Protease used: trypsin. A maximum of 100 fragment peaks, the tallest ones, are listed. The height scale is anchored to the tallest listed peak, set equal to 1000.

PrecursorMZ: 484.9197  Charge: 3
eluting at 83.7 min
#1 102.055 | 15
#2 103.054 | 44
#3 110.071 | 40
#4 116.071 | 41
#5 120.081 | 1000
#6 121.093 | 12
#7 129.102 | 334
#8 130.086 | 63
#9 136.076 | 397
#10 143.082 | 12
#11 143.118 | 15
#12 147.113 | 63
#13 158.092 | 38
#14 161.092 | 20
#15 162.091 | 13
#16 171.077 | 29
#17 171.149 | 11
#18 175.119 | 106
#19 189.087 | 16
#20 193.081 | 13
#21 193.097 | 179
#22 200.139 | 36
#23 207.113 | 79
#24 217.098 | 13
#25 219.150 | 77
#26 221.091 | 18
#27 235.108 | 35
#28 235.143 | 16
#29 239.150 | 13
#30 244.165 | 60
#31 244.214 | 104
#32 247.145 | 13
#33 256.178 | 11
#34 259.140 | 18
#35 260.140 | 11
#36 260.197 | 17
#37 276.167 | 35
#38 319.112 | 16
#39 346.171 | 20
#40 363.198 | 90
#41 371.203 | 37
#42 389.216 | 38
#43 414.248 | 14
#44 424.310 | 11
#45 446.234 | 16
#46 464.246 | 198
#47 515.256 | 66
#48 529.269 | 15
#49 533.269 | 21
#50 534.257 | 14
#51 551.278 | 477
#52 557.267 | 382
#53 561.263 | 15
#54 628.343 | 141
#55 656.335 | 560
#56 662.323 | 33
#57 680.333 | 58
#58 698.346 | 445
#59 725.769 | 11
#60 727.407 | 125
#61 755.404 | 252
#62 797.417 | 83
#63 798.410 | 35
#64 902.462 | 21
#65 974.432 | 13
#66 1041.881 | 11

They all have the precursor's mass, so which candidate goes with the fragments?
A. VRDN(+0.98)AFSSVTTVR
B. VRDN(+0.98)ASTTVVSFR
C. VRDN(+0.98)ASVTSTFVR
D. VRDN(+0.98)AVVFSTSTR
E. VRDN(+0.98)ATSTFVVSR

VRDN(+0.98)AVVFSTSTR, listed as D. The number of matched b and y ions is 4 for A, 4 for B, 4 for C, 12 for D and 4 for E.

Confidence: 98%
Annotated peaks:
b2-NH3(2+)	120.081
y1-NH3	158.092
internal-ST-CO	161.092
internal-ST-H2O	171.077
y1	175.119
internal-ST	189.087
internal-VF-CO	219.150
b4-NH3(2+)	235.108
b2-NH3	239.150
internal-VF	247.145
b2	256.178
y2-NH3	259.140
y2	276.167
y3-NH3	346.171
y3	363.198
b3	371.203
y4-H2O	446.234
y4	464.246
a5	529.269
y5-H2O	533.269
y5-NH3	534.257
y5	551.278
b5	557.267
a6	628.343
b6	656.335
y6-H2O	680.333
y6	698.346
a7	727.407
b7	755.404
y7	797.417